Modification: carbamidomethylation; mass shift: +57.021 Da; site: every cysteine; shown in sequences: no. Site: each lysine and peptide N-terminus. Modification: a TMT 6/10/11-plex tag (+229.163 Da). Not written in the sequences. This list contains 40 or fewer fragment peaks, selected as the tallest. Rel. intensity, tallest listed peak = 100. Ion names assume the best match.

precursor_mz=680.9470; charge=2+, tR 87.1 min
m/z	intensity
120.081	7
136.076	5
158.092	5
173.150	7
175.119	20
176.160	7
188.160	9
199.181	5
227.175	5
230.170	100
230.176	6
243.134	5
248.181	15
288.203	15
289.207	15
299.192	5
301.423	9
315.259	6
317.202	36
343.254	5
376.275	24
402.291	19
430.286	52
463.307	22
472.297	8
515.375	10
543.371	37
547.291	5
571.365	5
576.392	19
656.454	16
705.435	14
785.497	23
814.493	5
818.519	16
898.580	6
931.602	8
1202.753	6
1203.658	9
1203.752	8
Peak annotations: y1 +K = 376.275 | y2 +S = 463.307 | y3 +L = 576.392 | y4 +E = 705.435 | y5 +I = 818.519 | y6 +I = 931.602 | b1 +S = 317.202 | b2 +L = 430.286 | b3 +I = 543.371 | b4 +I = 656.454 | b5 +E = 785.497 | b6 +L = 898.580 | a1 = 289.207 | a2 = 402.291 | a3 = 515.375 | internal-LI-28 = 199.181 | internal-LI = 227.175 | internal-IE = 243.134 | tag ion = 230.170
Candidate: SLIIELSK
Reliability: 99%
PTMs: only the fixed ones | Calculated monoisotopic mass: 1359.8743 Da | Bond coverage: 7 of 7 | Source protein: Protein mono-ADP-ribosyltransferase PARP4 (Parp4, E9PYK3) | Position in protein: 1150-1157 | Organism: Mus musculus | Neutral mass: 1359.879 Da | Order not shown by the fragments: none

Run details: The biological material was derived from Mus musculus. Recorded for this sample: run type: fraction series; material: hippocampus; time: 12 months of age; extract: RIPA-insoluble fraction (8 M urea, 2% SDS); tmt mix: wild type and N40K transgenic; fraction: 29. Proteins were proteolysed with trypsin. Fragmentation was carried out by HCD, with Q Exactive HF as the instrument.